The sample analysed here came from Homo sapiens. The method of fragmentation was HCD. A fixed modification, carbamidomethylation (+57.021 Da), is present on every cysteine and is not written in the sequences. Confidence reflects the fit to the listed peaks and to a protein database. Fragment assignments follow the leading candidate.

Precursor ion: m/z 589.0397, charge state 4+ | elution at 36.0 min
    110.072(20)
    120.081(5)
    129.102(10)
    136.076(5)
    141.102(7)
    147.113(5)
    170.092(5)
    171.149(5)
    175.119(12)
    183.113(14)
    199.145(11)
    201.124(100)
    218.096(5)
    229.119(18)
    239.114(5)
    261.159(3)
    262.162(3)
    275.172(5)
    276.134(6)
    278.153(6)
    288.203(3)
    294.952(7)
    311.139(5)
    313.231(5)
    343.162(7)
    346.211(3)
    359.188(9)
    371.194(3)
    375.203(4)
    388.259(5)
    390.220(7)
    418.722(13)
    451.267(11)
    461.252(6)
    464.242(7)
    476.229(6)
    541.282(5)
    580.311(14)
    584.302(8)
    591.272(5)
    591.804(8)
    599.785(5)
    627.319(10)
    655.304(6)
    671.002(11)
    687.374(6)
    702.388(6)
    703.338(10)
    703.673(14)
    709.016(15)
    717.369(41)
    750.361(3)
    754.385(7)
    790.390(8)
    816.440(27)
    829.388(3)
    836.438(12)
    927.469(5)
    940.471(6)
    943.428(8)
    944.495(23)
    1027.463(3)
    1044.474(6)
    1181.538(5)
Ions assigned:
* 175.12 = y1 +R
* 288.20 = y2 +L
* 451.27 = y3 +Y
* 580.31 = y4 +E
* 717.37 = y5 +H
* 359.19 = y5++
* 816.44 = y6 +V
* 944.50 = y7 +Q
* 541.28 = y8++ +H
* 591.80 = y9++ +T
* 754.39 = y12++ +PVE
* 584.30 = y14+++ +SR
* 940.47 = y15++ +E
* 627.32 = y15+++
* 671.00 = y16+++ +M
* 709.02 = y17+++ +N
* 229.12 = b2 +DL
* 343.16 = b3 +N
* 943.43 = b8
* 927.47 = y7-NH3
* 464.24 = y7-NH3++
* 201.12 = a2
* 239.11 = internal TH
* 110.07 = imm(H)
* 136.08 = imm(Y)
Plausible peptides:
1. DLNMESRPVETHQVHEYLR, very strong, 99%
Intensity explained: 61%; Backbone bonds with an ion: 15 of 18; Protein's organism: Homo sapiens